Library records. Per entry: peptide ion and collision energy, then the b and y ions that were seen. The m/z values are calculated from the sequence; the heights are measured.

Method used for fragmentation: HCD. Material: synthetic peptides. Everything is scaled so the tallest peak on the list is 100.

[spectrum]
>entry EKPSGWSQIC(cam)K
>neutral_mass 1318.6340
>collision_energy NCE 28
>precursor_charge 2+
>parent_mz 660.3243
# Ion m/z	rel_int %	label
147.113	3.0	y1
258.145	2.0	b2
307.143	10.0	y2
420.228	3.0	y3
531.755	58.0	y9^2
548.286	2.0	y4
595.803	10.0	y10^2
635.318	9.0	y5
821.397	4.0	y6
878.419	10.0	y7
900.421	1.0	b8
965.451	12.0	y8
1013.505	2.0	b9
1062.504	100.0	y9
1173.536	2.0	b10

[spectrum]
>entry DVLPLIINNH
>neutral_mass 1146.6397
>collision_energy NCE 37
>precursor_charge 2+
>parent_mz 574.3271
# Ion m/z	rel_int %	label
156.077	42.0	y1
215.103	100.0	b2
270.120	25.0	y2
328.187	6.0	b3
384.163	48.0	y3
410.737	34.0	y7^2
425.239	4.0	b4
467.279	2.0	y8^2
497.247	60.0	y4
610.331	59.0	y5
723.415	27.0	y6
820.468	44.0	y7
933.552	2.0	y8

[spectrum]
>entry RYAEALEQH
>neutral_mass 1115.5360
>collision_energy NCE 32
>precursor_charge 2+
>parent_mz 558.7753
# Ion m/z	rel_int %	label
156.077	100.0	y1
284.135	7.0	y2
352.690	3.0	b6^2
413.178	5.0	y3
520.251	11.0	b4
591.289	25.0	b5
704.373	32.0	b6
833.415	85.0	b7
961.474	78.0	b8

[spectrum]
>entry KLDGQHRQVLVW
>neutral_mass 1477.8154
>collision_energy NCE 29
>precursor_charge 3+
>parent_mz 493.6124
# Ion m/z	rel_int %	label
205.097	58.0	y1
304.166	13.0	y2
357.213	3.0	b3
482.260	6.0	b8^2
531.794	40.0	b9^2
588.336	100.0	b10^2
637.870	76.0	b11^2
675.867	1.0	y11^2